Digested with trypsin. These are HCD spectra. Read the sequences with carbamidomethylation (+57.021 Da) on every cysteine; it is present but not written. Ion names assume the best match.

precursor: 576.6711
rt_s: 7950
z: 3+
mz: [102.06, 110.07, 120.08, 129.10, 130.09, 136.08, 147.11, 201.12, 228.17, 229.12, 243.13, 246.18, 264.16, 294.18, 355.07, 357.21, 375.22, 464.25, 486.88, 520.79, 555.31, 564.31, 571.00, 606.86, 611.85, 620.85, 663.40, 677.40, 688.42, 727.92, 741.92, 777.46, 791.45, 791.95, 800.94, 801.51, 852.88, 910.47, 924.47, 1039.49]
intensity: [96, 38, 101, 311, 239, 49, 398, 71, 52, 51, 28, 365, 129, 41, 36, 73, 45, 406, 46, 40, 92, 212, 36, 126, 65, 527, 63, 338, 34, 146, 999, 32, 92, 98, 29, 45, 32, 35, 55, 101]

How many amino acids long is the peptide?
Its length is 15 residues.

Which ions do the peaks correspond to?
[(147.11, "y1 +K"), (246.18, "y2 +V"), (375.22, "y3 +E"), (688.42, "y6 +SLI"), (801.51, "y7 +L"), (264.16, "b4^2"), (464.25, "b8^2"), (520.79, "b9^2 +L"), (564.31, "b10^2 +S"), (620.85, "b11^2 +L"), (677.40, "b12^2 +I"), (741.92, "b13^2 +E"), (791.45, "b14^2 +V"), (129.10, "y1-H2O"), (130.09, "y1-NH3"), (357.21, "y3-H2O"), (727.92, "y13-H2O^2"), (120.08, "b2-NH3^2"), (910.47, "b8-NH3"), (555.31, "b10-H2O^2"), (611.85, "b11-H2O^2"), (201.12, "LS internal"), (229.12, "DL internal"), (243.13, "IE internal"), (102.06, "immonium E"), (791.95, "b14^2 isotope")]

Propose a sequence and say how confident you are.
VRRDLATDLSLIEVK [confident, 99%]

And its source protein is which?
Microtubule-associated protein 2 (MAP2, P11137), residues 904 to 918.

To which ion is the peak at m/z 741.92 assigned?
Assignment for m/z 741.92: b13^2, i.e. the first 13 residues (VRRDLATDLSLIE), charge 2+.

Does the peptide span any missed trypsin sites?
2, after R2 and R3.